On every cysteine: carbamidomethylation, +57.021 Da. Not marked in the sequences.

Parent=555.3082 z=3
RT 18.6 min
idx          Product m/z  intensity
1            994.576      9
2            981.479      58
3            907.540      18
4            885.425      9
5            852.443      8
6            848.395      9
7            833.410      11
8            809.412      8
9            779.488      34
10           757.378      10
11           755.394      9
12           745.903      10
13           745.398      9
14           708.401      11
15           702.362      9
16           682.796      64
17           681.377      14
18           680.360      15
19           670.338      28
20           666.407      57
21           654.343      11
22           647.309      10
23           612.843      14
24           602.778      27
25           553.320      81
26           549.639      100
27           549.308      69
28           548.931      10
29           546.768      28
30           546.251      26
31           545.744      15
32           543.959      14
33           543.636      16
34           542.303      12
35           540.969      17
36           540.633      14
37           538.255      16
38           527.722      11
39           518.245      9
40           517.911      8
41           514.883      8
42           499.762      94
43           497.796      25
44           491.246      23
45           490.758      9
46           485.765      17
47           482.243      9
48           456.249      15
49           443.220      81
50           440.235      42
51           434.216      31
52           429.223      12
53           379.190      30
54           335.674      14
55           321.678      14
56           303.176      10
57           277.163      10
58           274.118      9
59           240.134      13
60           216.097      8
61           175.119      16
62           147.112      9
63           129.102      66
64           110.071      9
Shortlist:
1. TFRQHSQLILHQR, 99%
Molecular formula: C73H118N26O19
Mass error: -2.3 ppm
Observed mass: 1662.903 Da
Order not fixed by the main ion series: T1-F2, R3-H5
Identified fragments: 110.071 [imm H], 175.119 [y1], 216.097 [int(SQ)], 277.163 [y4(2+)], 303.176 [y2], 335.674 [b5(2+)], 379.190 [b6(2+)], 434.216 [b7-H2O(2+)], 440.235 [y3], 443.220 [b7(2+)], 490.758 [b8-H2O(2+)], 491.246 [b8-NH3(2+)], 497.796 [y8(2+)], 499.762 [b8(2+)], 549.308 [precursor-H2O(3+)], 549.639 [precursor-NH3(3+)], 553.320 [y4], 612.843 [b10(2+)], 666.407 [y5], 670.338 [b5], 681.377 [b11(2+)], 708.401 [y11(2+)], 745.398 [b12(2+)], 745.903 [b12(2+)+i], 757.378 [b6], 779.488 [y6], 885.425 [b7], 907.540 [y7], 981.479 [b8-NH3], 994.576 [y8]

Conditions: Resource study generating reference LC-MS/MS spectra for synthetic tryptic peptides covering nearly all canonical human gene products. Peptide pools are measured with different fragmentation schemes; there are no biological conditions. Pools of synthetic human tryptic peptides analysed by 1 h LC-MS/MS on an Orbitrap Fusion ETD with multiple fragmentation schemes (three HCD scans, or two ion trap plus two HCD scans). Experimental condition: run type: standard. Fragmentation | HCD. Sample: chemically synthesised peptides.